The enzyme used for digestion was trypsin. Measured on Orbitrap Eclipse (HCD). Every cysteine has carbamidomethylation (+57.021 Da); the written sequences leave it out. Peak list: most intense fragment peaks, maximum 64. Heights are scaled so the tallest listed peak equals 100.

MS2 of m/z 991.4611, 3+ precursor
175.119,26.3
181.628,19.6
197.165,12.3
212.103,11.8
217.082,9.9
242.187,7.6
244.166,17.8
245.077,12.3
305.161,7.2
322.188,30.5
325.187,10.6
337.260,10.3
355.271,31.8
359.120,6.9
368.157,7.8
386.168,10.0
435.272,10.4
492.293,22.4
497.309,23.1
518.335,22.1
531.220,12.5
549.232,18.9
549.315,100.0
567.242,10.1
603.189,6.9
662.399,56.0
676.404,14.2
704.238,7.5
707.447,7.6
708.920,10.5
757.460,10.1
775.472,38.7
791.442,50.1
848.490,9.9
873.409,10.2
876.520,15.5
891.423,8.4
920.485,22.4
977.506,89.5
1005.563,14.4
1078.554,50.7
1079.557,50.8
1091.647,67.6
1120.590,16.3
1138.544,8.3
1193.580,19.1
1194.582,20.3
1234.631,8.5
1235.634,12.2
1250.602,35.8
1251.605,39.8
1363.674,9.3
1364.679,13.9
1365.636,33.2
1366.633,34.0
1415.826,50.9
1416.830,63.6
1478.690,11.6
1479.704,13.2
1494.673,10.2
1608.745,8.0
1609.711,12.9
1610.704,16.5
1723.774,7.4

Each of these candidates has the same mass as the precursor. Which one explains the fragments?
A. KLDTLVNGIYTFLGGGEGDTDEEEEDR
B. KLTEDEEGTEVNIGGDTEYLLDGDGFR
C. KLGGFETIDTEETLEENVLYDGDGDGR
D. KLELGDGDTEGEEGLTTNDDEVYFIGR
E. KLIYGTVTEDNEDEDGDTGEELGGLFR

E, sequence KLIYGTVTEDNEDEDGDTGEELGGLFR.

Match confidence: confident, 99%
Interpreted peaks:
y(1): 175.12
int(DT): 217.08
b(2): 242.19
int(ED): 245.08
y(2)-NH3: 305.16
y(2): 322.19
b(3)-H2O: 337.26
b(3): 355.27
int(EDN): 359.12
y(3): 435.27
y(4): 492.29
b(4): 518.34
y(5): 549.32
y(6): 662.40
b(6): 676.40
b(7)-H2O: 757.46
b(7): 775.47
y(7): 791.44
b(8): 876.52
y(8): 920.49
y(9): 977.51
b(9): 1005.56
y(10): 1078.55
y(10) iso1: 1079.56
b(10): 1120.59
y(11): 1193.58
y(11) iso1: 1194.58
b(11): 1234.63
b(11) iso1: 1235.63
y(12): 1250.60
y(12) iso1: 1251.61
b(12): 1363.67
b(12) iso1: 1364.68
y(13): 1365.64
y(13) iso1: 1366.63
b(13): 1478.69
b(13) iso1: 1479.70
y(14): 1494.67
y(15): 1609.71
y(15) iso1: 1610.70